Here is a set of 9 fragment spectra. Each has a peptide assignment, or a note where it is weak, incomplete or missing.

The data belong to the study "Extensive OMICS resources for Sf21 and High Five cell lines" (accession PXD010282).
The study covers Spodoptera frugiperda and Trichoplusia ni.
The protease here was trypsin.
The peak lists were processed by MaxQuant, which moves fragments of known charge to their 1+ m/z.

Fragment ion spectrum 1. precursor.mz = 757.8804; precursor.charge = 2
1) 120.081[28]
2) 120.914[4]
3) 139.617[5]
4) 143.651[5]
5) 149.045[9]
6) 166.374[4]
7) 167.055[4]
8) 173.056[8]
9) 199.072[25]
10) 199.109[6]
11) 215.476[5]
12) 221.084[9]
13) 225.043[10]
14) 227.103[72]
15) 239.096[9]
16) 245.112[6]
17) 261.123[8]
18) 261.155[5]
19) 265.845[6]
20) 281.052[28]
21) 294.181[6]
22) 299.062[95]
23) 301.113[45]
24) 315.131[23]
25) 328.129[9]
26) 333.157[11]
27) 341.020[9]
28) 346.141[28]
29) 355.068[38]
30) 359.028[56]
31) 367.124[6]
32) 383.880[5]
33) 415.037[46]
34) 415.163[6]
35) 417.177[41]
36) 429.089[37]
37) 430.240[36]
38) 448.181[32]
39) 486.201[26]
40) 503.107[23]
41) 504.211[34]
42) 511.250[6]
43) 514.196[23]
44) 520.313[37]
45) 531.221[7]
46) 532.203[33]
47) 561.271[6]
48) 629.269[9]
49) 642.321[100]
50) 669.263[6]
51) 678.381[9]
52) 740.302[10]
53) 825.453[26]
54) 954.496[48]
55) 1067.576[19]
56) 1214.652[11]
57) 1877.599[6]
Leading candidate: [Carbamyl]-EQFIEFSAPYLK (0.90)
Chemical formula: C72H103N15O21 | Intensity explained: 22% | Source protein: Uroporphyrinogen decarboxylase (LOC113508348, A0A7E5X401) | Order not fixed by the main ion series: S7-A8, P9-K12
Fragment annotation:
1) 120.081[28] [imm(F)]
2) 120.914[4] [unassigned]
3) 139.617[5] [unassigned]
4) 143.651[5] [unassigned]
5) 149.045[9] [unassigned]
6) 166.374[4] [unassigned]
7) 167.055[4] [unassigned]
8) 173.056[8] [b1]
9) 199.072[25] [unassigned]
10) 199.109[6] [unassigned]
11) 215.476[5] [unassigned]
12) 221.084[9] [unassigned]
13) 225.043[10] [unassigned]
14) 227.103[72] [unassigned]
15) 239.096[9] [unassigned]
16) 245.112[6] [unassigned]
17) 261.123[8] [unassigned]
18) 261.155[5] [unassigned]
19) 265.845[6] [unassigned]
20) 281.052[28] [unassigned]
21) 294.181[6] [unassigned]
22) 299.062[95] [unassigned]
23) 301.113[45] [b2]
24) 315.131[23] [unassigned]
25) 328.129[9] [unassigned]
26) 333.157[11] [unassigned]
27) 341.020[9] [unassigned]
28) 346.141[28] [unassigned]
29) 355.068[38] [unassigned]
30) 359.028[56] [unassigned]
31) 367.124[6] [unassigned]
32) 383.880[5] [unassigned]
33) 415.037[46] [unassigned]
34) 415.163[6] [unassigned]
35) 417.177[41] [unassigned]
36) 429.089[37] [unassigned]
37) 430.240[36] [unassigned]
38) 448.181[32] [b3]
39) 486.201[26] [unassigned]
40) 503.107[23] [unassigned]
41) 504.211[34] [unassigned]
42) 511.250[6] [unassigned]
43) 514.196[23] [unassigned]
44) 520.313[37] [y4]
45) 531.221[7] [unassigned]
46) 532.203[33] [unassigned]
47) 561.271[6] [b4]
48) 629.269[9] [unassigned]
49) 642.321[100] [unassigned]
50) 669.263[6] [unassigned]
51) 678.381[9] [y6]
52) 740.302[10] [unassigned]
53) 825.453[26] [y7]
54) 954.496[48] [y8]
55) 1067.576[19] [y9]
56) 1214.652[11] [y10]
57) 1877.599[6] [unassigned]

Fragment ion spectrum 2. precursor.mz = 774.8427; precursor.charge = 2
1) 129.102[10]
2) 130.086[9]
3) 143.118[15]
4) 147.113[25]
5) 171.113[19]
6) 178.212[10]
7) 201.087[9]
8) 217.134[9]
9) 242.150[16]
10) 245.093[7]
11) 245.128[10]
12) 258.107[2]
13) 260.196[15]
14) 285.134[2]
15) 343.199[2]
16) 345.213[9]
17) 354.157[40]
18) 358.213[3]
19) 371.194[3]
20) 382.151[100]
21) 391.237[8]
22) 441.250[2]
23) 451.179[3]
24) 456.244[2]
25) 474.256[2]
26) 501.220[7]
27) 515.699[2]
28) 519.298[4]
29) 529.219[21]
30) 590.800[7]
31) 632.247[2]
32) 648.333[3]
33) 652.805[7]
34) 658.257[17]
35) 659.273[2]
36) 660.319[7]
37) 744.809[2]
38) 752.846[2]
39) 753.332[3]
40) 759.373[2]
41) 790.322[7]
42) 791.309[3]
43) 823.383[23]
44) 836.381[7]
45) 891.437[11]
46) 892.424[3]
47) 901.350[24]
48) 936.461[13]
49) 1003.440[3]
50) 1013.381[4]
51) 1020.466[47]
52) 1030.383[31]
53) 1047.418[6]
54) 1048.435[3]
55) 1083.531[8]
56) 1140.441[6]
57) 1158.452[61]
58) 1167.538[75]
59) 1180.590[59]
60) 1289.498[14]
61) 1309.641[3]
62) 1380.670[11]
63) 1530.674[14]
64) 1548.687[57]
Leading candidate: FN[Ammonia-loss]HFEDQEQMIK (0.75); or something unlisted (0.25)
Fragment annotation:
1) 129.102[10] [y1-H2O]
2) 130.086[9] [y1-NH3]
3) 143.118[15] [unassigned]
4) 147.113[25] [y1]
5) 171.113[19] [unassigned]
6) 178.212[10] [unassigned]
7) 201.087[9] [unassigned]
8) 217.134[9] [unassigned]
9) 242.150[16] [unassigned]
10) 245.093[7] [b2]
11) 245.128[10] [unassigned]
12) 258.107[2] [internal QE]
13) 260.196[15] [y2]
14) 285.134[2] [internal HF]
15) 343.199[2] [unassigned]
16) 345.213[9] [unassigned]
17) 354.157[40] [a3]
18) 358.213[3] [unassigned]
19) 371.194[3] [unassigned]
20) 382.151[100] [b3]
21) 391.237[8] [y3]
22) 441.250[2] [unassigned]
23) 451.179[3] [b7(2+)]
24) 456.244[2] [unassigned]
25) 474.256[2] [unassigned]
26) 501.220[7] [unassigned]
27) 515.699[2] [b8(2+)]
28) 519.298[4] [y4]
29) 529.219[21] [b4]
30) 590.800[7] [unassigned]
31) 632.247[2] [unassigned]
32) 648.333[3] [y5]
33) 652.805[7] [y10(2+)]
34) 658.257[17] [b5]
35) 659.273[2] [unassigned]
36) 660.319[7] [unassigned]
37) 744.809[2] [unassigned]
38) 752.846[2] [unassigned]
39) 753.332[3] [unassigned]
40) 759.373[2] [y6-NH3]
41) 790.322[7] [unassigned]
42) 791.309[3] [unassigned]
43) 823.383[23] [unassigned]
44) 836.381[7] [unassigned]
45) 891.437[11] [y7]
46) 892.424[3] [unassigned]
47) 901.350[24] [b7]
48) 936.461[13] [unassigned]
49) 1003.440[3] [y8-NH3]
50) 1013.381[4] [unassigned]
51) 1020.466[47] [y8]
52) 1030.383[31] [b8]
53) 1047.418[6] [unassigned]
54) 1048.435[3] [unassigned]
55) 1083.531[8] [unassigned]
56) 1140.441[6] [b9-H2O]
57) 1158.452[61] [b9]
58) 1167.538[75] [y9]
59) 1180.590[59] [unassigned]
60) 1289.498[14] [b10]
61) 1309.641[3] [unassigned]
62) 1380.670[11] [unassigned]
63) 1530.674[14] [unassigned]
64) 1548.687[57] [precursor]

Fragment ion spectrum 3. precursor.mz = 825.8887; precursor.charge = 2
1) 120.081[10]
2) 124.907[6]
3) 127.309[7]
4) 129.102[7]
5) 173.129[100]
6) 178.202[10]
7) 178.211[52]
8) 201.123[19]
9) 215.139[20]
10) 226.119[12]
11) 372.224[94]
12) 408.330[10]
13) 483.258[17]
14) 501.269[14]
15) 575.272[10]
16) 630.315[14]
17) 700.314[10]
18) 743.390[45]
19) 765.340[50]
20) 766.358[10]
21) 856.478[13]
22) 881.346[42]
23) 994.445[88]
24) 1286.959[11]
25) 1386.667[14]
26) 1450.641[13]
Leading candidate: SLGDSGM[Oxidation]MLLEEPQK (0.55); or SLGDSGMM[Oxidation]LLEEPQK (0.35)
Too few site-determining ions to place the modification firmly.
Source protein: Fatty acid synthase (LOC113498344, A0A7E5W0P0)
Fragment annotation, assuming the first:
1) 120.081[10] [unassigned]
2) 124.907[6] [unassigned]
3) 127.309[7] [unassigned]
4) 129.102[7] [y1-H2O]
5) 173.129[100] [a2]
6) 178.202[10] [unassigned]
7) 178.211[52] [unassigned]
8) 201.123[19] [b2]
9) 215.139[20] [unassigned]
10) 226.119[12] [internal PQ]
11) 372.224[94] [y3]
12) 408.330[10] [unassigned]
13) 483.258[17] [y4-H2O]
14) 501.269[14] [y4]
15) 575.272[10] [unassigned]
16) 630.315[14] [y5]
17) 700.314[10] [unassigned]
18) 743.390[45] [y6]
19) 765.340[50] [unassigned]
20) 766.358[10] [unassigned]
21) 856.478[13] [y7]
22) 881.346[42] [unassigned]
23) 994.445[88] [unassigned]
24) 1286.959[11] [unassigned]
25) 1386.667[14] [unassigned]
26) 1450.641[13] [y13]

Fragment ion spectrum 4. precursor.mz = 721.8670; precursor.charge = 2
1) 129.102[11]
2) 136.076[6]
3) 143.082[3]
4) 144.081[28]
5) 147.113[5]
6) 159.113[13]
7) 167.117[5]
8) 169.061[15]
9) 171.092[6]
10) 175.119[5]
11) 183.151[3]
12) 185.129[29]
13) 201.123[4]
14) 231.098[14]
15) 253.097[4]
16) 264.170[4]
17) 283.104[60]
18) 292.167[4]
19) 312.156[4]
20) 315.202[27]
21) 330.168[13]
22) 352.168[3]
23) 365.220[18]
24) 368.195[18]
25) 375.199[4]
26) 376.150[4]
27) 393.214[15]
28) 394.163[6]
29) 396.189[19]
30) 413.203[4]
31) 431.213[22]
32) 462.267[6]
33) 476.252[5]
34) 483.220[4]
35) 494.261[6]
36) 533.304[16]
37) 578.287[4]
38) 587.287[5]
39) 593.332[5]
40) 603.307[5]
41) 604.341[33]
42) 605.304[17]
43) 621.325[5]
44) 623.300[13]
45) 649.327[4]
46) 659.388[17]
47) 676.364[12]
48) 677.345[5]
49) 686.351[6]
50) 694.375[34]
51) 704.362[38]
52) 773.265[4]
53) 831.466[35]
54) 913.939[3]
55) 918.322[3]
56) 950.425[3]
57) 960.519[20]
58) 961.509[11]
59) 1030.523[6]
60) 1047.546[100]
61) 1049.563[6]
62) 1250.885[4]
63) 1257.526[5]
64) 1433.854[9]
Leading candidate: AN[Ammonia-loss]NISENIAASTVR (0.65); or ANN[Ammonia-loss]ISENIAASTVR (0.10); or something unlisted (0.25)
Too few site-determining ions to place the modification firmly.
Fragment annotation, assuming the first:
1) 129.102[11] [unassigned]
2) 136.076[6] [unassigned]
3) 143.082[3] [unassigned]
4) 144.081[28] [unassigned]
5) 147.113[5] [unassigned]
6) 159.113[13] [unassigned]
7) 167.117[5] [unassigned]
8) 169.061[15] [b2]
9) 171.092[6] [unassigned]
10) 175.119[5] [y1]
11) 183.151[3] [unassigned]
12) 185.129[29] [unassigned]
13) 201.123[4] [unassigned]
14) 231.098[14] [unassigned]
15) 253.097[4] [unassigned]
16) 264.170[4] [unassigned]
17) 283.104[60] [b3]
18) 292.167[4] [unassigned]
19) 312.156[4] [internal ISE-H2O]
20) 315.202[27] [unassigned]
21) 330.168[13] [internal ISE]
22) 352.168[3] [unassigned]
23) 365.220[18] [unassigned]
24) 368.195[18] [a4]
25) 375.199[4] [unassigned]
26) 376.150[4] [unassigned]
27) 393.214[15] [unassigned]
28) 394.163[6] [unassigned]
29) 396.189[19] [b4]
30) 413.203[4] [unassigned]
31) 431.213[22] [unassigned]
32) 462.267[6] [y4]
33) 476.252[5] [unassigned]
34) 483.220[4] [b5]
35) 494.261[6] [unassigned]
36) 533.304[16] [y5]
37) 578.287[4] [unassigned]
38) 587.287[5] [unassigned]
39) 593.332[5] [unassigned]
40) 603.307[5] [unassigned]
41) 604.341[33] [y6]
42) 605.304[17] [unassigned]
43) 621.325[5] [unassigned]
44) 623.300[13] [unassigned]
45) 649.327[4] [unassigned]
46) 659.388[17] [unassigned]
47) 676.364[12] [unassigned]
48) 677.345[5] [y13-H2O(2+)]
49) 686.351[6] [y13(2+)]
50) 694.375[34] [unassigned]
51) 704.362[38] [unassigned]
52) 773.265[4] [unassigned]
53) 831.466[35] [y8]
54) 913.939[3] [unassigned]
55) 918.322[3] [unassigned]
56) 950.425[3] [unassigned]
57) 960.519[20] [y9]
58) 961.509[11] [unassigned]
59) 1030.523[6] [y10-NH3]
60) 1047.546[100] [y10]
61) 1049.563[6] [unassigned]
62) 1250.885[4] [unassigned]
63) 1257.526[5] [unassigned]
64) 1433.854[9] [unassigned]

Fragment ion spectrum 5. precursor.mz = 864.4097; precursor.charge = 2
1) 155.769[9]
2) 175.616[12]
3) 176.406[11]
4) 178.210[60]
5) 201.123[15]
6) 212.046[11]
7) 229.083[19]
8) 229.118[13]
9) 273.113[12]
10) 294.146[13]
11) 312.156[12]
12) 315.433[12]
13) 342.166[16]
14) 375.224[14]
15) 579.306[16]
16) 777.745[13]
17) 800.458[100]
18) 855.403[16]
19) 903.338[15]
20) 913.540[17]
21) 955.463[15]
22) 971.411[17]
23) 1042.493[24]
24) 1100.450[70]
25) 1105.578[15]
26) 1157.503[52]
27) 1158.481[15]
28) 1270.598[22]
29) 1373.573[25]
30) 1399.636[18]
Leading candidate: QTVELDSNFN[Deamidated]GFLDK (0.90); or QTVELDSN[Deamidated]FNGFLDK (0.10)
Too few site-determining ions to place the modification firmly.
Chemical formula: C76H114N18O28 | Intensity explained: 28% | Source protein: PTB domain-containing adapter protein ced-6 isoform X1 (LOC113504275, A0A7E5WNI0) | Order not fixed by the main ion series: Q1-V3, N8-N10, G11-F12, L13-K15
Fragment annotation, assuming the first:
1) 155.769[9] [unassigned]
2) 175.616[12] [unassigned]
3) 176.406[11] [unassigned]
4) 178.210[60] [unassigned]
5) 201.123[15] [unassigned]
6) 212.046[11] [unassigned]
7) 229.083[19] [unassigned]
8) 229.118[13] [unassigned]
9) 273.113[12] [unassigned]
10) 294.146[13] [unassigned]
11) 312.156[12] [b3-NH3]
12) 315.433[12] [unassigned]
13) 342.166[16] [unassigned]
14) 375.224[14] [y3]
15) 579.306[16] [y5]
16) 777.745[13] [unassigned]
17) 800.458[100] [unassigned]
18) 855.403[16] [precursor-H2O(2+)]
19) 903.338[15] [unassigned]
20) 913.540[17] [unassigned]
21) 955.463[15] [y8]
22) 971.411[17] [unassigned]
23) 1042.493[24] [y9]
24) 1100.450[70] [unassigned]
25) 1105.578[15] [unassigned]
26) 1157.503[52] [y10]
27) 1158.481[15] [unassigned]
28) 1270.598[22] [y11]
29) 1373.573[25] [unassigned]
30) 1399.636[18] [y12]

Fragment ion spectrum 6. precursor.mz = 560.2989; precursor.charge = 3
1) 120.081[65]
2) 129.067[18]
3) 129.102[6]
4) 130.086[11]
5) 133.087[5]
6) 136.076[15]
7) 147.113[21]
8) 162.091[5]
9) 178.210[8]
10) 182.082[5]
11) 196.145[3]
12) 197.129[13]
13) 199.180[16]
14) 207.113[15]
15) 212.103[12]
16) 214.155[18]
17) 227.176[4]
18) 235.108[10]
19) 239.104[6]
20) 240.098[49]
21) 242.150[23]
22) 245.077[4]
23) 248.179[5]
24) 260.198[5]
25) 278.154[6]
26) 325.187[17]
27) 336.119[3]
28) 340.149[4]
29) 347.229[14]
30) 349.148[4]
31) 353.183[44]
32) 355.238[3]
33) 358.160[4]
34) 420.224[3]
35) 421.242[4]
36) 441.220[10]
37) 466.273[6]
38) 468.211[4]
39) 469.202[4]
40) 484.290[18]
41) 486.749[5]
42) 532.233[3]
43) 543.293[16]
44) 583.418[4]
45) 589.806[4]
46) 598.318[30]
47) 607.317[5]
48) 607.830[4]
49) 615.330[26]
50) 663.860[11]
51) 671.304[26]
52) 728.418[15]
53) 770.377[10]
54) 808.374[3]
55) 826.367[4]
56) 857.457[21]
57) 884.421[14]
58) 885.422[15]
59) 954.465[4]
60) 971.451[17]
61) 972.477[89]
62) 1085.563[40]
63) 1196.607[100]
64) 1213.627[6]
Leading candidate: [Glu->pyro-Glu]-EQLIQIDELMHSIK (0.75); or something unlisted (0.25)
Fragment annotation:
1) 120.081[65] [unassigned]
2) 129.067[18] [unassigned]
3) 129.102[6] [y1-H2O]
4) 130.086[11] [y1-NH3]
5) 133.087[5] [unassigned]
6) 136.076[15] [unassigned]
7) 147.113[21] [y1]
8) 162.091[5] [unassigned]
9) 178.210[8] [unassigned]
10) 182.082[5] [unassigned]
11) 196.145[3] [unassigned]
12) 197.129[13] [unassigned]
13) 199.180[16] [internal LI-CO]
14) 207.113[15] [unassigned]
15) 212.103[12] [a2]
16) 214.155[18] [internal QL-CO]
17) 227.176[4] [internal LI]
18) 235.108[10] [unassigned]
19) 239.104[6] [unassigned]
20) 240.098[49] [b2]
21) 242.150[23] [internal QL]
22) 245.077[4] [internal DE]
23) 248.179[5] [unassigned]
24) 260.198[5] [y2]
25) 278.154[6] [unassigned]
26) 325.187[17] [a3]
27) 336.119[3] [unassigned]
28) 340.149[4] [internal IDE-H2O]
29) 347.229[14] [y3]
30) 349.148[4] [unassigned]
31) 353.183[44] [b3]
32) 355.238[3] [internal QLI]
33) 358.160[4] [internal IDE]
34) 420.224[3] [y7-H2O(2+)]
35) 421.242[4] [unassigned]
36) 441.220[10] [unassigned]
37) 466.273[6] [unassigned]
38) 468.211[4] [unassigned]
39) 469.202[4] [unassigned]
40) 484.290[18] [y4]
41) 486.749[5] [y8(2+)]
42) 532.233[3] [unassigned]
43) 543.293[16] [y9(2+)]
44) 583.418[4] [unassigned]
45) 589.806[4] [unassigned]
46) 598.318[30] [y10-H2O(2+)]
47) 607.317[5] [y10(2+)]
48) 607.830[4] [unassigned]
49) 615.330[26] [y5]
50) 663.860[11] [y11(2+)]
51) 671.304[26] [unassigned]
52) 728.418[15] [y6]
53) 770.377[10] [unassigned]
54) 808.374[3] [unassigned]
55) 826.367[4] [unassigned]
56) 857.457[21] [y7]
57) 884.421[14] [unassigned]
58) 885.422[15] [unassigned]
59) 954.465[4] [y8-H2O]
60) 971.451[17] [unassigned]
61) 972.477[89] [y8]
62) 1085.563[40] [y9]
63) 1196.607[100] [y10-NH3]
64) 1213.627[6] [y10]

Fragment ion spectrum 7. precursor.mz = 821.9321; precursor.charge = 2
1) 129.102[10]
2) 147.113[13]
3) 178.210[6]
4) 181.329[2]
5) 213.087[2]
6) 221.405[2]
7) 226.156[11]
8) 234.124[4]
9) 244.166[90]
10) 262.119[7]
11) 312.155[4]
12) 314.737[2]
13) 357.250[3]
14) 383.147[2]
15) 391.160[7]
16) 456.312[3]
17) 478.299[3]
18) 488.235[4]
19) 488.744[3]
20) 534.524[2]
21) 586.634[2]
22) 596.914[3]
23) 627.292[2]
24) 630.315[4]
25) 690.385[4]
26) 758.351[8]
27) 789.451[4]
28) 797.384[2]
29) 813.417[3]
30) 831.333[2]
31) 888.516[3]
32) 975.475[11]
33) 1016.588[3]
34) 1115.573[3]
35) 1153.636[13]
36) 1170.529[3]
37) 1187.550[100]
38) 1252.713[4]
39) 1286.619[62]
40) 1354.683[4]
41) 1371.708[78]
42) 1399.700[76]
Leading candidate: NFEVHQVVPDVIPK plus a sodium ion in place of a proton (+21.982 Da), site not determined (0.90)
Source protein: Protein D2-like isoform X1 (LOC113503210, A0A7E5WJL8)
Fragment annotation:
1) 129.102[10] [y1-H2O]
2) 147.113[13] [y1]
3) 178.210[6] [unassigned]
4) 181.329[2] [unassigned]
5) 213.087[2] [unassigned]
6) 221.405[2] [unassigned]
7) 226.156[11] [y2-H2O]
8) 234.124[4] [a2]
9) 244.166[90] [y2]
10) 262.119[7] [b2]
11) 312.155[4] [unassigned]
12) 314.737[2] [unassigned]
13) 357.250[3] [y3]
14) 383.147[2] [unassigned]
15) 391.160[7] [b3]
16) 456.312[3] [unassigned]
17) 478.299[3] [unassigned]
18) 488.235[4] [unassigned]
19) 488.744[3] [unassigned]
20) 534.524[2] [unassigned]
21) 586.634[2] [unassigned]
22) 596.914[3] [unassigned]
23) 627.292[2] [b5]
24) 630.315[4] [unassigned]
25) 690.385[4] [y6]
26) 758.351[8] [unassigned]
27) 789.451[4] [y7]
28) 797.384[2] [unassigned]
29) 813.417[3] [precursor-NH3(2+)]
30) 831.333[2] [unassigned]
31) 888.516[3] [y8]
32) 975.475[11] [unassigned]
33) 1016.588[3] [y9]
34) 1115.573[3] [unassigned]
35) 1153.636[13] [y10]
36) 1170.529[3] [b10-NH3]
37) 1187.550[100] [b10]
38) 1252.713[4] [y11]
39) 1286.619[62] [b11]
40) 1354.683[4] [unassigned]
41) 1371.708[78] [a12]
42) 1399.700[76] [b12]

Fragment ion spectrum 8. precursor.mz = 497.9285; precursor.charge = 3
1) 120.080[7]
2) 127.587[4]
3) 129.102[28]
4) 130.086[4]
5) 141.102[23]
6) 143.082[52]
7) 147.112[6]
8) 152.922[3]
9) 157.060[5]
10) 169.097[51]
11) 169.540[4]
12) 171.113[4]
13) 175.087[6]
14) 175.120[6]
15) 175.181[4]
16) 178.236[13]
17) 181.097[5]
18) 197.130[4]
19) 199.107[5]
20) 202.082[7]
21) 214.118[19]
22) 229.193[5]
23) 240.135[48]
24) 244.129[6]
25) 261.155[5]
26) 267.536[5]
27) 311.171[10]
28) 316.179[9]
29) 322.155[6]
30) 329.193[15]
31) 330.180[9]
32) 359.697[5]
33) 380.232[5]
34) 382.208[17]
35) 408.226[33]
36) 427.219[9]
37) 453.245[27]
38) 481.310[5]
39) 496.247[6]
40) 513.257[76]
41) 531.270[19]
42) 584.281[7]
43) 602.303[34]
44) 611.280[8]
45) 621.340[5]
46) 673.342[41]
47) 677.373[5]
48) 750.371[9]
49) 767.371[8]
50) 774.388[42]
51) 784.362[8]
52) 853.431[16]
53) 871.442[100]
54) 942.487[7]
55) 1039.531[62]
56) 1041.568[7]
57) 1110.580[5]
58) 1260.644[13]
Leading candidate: AAAPAAPAPTAAW[Oxidation]GPR (0.75); or something unlisted (0.25)
Fragment annotation:
1) 120.080[7] [unassigned]
2) 127.587[4] [unassigned]
3) 129.102[28] [unassigned]
4) 130.086[4] [unassigned]
5) 141.102[23] [internal AP-CO]
6) 143.082[52] [b2]
7) 147.112[6] [unassigned]
8) 152.922[3] [unassigned]
9) 157.060[5] [unassigned]
10) 169.097[51] [internal AP]
11) 169.540[4] [unassigned]
12) 171.113[4] [internal PT-CO]
13) 175.087[6] [unassigned]
14) 175.120[6] [y1]
15) 175.181[4] [unassigned]
16) 178.236[13] [unassigned]
17) 181.097[5] [internal PT-H2O]
18) 197.130[4] [unassigned]
19) 199.107[5] [internal PT]
20) 202.082[7] [unassigned]
21) 214.118[19] [b3]
22) 229.193[5] [unassigned]
23) 240.135[48] [internal AAP]
24) 244.129[6] [internal TAA]
25) 261.155[5] [unassigned]
26) 267.536[5] [unassigned]
27) 311.171[10] [b4]
28) 316.179[9] [unassigned]
29) 322.155[6] [unassigned]
30) 329.193[15] [y3]
31) 330.180[9] [unassigned]
32) 359.697[5] [unassigned]
33) 380.232[5] [unassigned]
34) 382.208[17] [b5]
35) 408.226[33] [internal PAAPA]
36) 427.219[9] [y8-H2O(2+)]
37) 453.245[27] [b6]
38) 481.310[5] [unassigned]
39) 496.247[6] [unassigned]
40) 513.257[76] [y4-H2O]
41) 531.270[19] [y4]
42) 584.281[7] [unassigned]
43) 602.303[34] [y5]
44) 611.280[8] [unassigned]
45) 621.340[5] [b8]
46) 673.342[41] [y6]
47) 677.373[5] [unassigned]
48) 750.371[9] [unassigned]
49) 767.371[8] [unassigned]
50) 774.388[42] [y7]
51) 784.362[8] [unassigned]
52) 853.431[16] [y8-H2O]
53) 871.442[100] [y8]
54) 942.487[7] [y9]
55) 1039.531[62] [y10]
56) 1041.568[7] [unassigned]
57) 1110.580[5] [unassigned]
58) 1260.644[13] [y13-H2O]

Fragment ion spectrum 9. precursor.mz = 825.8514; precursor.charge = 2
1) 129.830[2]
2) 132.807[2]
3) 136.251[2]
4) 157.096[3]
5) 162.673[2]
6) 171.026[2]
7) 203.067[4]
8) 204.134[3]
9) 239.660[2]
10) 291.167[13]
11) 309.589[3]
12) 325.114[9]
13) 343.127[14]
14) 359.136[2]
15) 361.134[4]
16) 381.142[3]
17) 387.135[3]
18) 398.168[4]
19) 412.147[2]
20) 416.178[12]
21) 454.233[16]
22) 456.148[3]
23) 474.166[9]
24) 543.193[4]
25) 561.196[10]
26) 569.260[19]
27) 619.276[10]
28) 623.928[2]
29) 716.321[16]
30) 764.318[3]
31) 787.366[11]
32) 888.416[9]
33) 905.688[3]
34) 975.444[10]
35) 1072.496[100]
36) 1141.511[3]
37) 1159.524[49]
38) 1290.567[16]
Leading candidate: SN[Deamidated]GTMSPSTAFDYSGK (0.90)
Chemical formula: C69H103N17O28S | Intensity explained: 83% | Source protein: Nucleoporin NDC1 (LOC113496936, A0A7E5VUX6) | Order not fixed by the main ion series: S1-N2, G3-T4, G15-K16
Fragment annotation:
1) 129.830[2] [unassigned]
2) 132.807[2] [unassigned]
3) 136.251[2] [unassigned]
4) 157.096[3] [unassigned]
5) 162.673[2] [unassigned]
6) 171.026[2] [unassigned]
7) 203.067[4] [b2]
8) 204.134[3] [y2]
9) 239.660[2] [unassigned]
10) 291.167[13] [y3]
11) 309.589[3] [unassigned]
12) 325.114[9] [unassigned]
13) 343.127[14] [b4-H2O]
14) 359.136[2] [unassigned]
15) 361.134[4] [b4]
16) 381.142[3] [unassigned]
17) 387.135[3] [unassigned]
18) 398.168[4] [unassigned]
19) 412.147[2] [unassigned]
20) 416.178[12] [unassigned]
21) 454.233[16] [y4]
22) 456.148[3] [unassigned]
23) 474.166[9] [b5-H2O]
24) 543.193[4] [unassigned]
25) 561.196[10] [b6-H2O]
26) 569.260[19] [y5]
27) 619.276[10] [internal PSTAFD]
28) 623.928[2] [unassigned]
29) 716.321[16] [y6]
30) 764.318[3] [unassigned]
31) 787.366[11] [y7]
32) 888.416[9] [y8]
33) 905.688[3] [unassigned]
34) 975.444[10] [y9]
35) 1072.496[100] [y10]
36) 1141.511[3] [y11-H2O]
37) 1159.524[49] [y11]
38) 1290.567[16] [y12]